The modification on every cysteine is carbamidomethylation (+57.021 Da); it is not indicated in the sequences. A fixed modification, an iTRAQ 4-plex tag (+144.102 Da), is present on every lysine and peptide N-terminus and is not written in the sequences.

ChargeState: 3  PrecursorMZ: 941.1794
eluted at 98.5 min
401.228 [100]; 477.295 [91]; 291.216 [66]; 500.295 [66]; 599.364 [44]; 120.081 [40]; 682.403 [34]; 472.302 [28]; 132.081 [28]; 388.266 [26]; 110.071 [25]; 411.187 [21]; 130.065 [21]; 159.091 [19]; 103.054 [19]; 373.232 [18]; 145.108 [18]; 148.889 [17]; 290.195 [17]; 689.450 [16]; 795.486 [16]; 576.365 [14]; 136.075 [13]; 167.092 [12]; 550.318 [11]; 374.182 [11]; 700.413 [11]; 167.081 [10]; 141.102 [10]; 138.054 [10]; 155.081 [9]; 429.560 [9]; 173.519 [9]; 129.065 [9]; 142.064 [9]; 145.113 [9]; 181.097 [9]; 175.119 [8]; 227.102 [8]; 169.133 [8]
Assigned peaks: y_1 +K = 291.216, y_2 +W = 477.295, y_3 +V = 576.365, y_4 +L = 689.450, y_8(2+) = 550.318, b_3 +AGQ = 401.228, b_4 +V = 500.295, b_5 +V = 599.364, b_6 +T = 700.413, b_6-18 = 682.403, b_7-18 = 795.486, a_3 = 373.232, a_4 = 472.302, int. AG = 129.065, int. PPTD = 411.187, Imm-H = 110.071, Imm-W = 159.091, tag ion = 145.108
Leading candidate: AGQVVTIWAAGAGATHSPPTDLVWK 90%
Modified residues: only the fixed ones; Intensity explained: 66%; Cleavages seen: 9 of 24; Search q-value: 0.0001

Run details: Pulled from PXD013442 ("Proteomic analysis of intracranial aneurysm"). The material is from Homo sapiens. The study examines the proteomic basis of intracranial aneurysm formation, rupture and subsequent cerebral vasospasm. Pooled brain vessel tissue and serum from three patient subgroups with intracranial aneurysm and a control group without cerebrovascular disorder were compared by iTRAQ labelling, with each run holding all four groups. Recorded for this sample: material: brain vessel tissue; groups in itraq mix: control and three intracranial aneurysm subgroups (pooled). The enzyme used for digestion was trypsin. MS/MS on LTQ Orbitrap, fragmentation by HCD.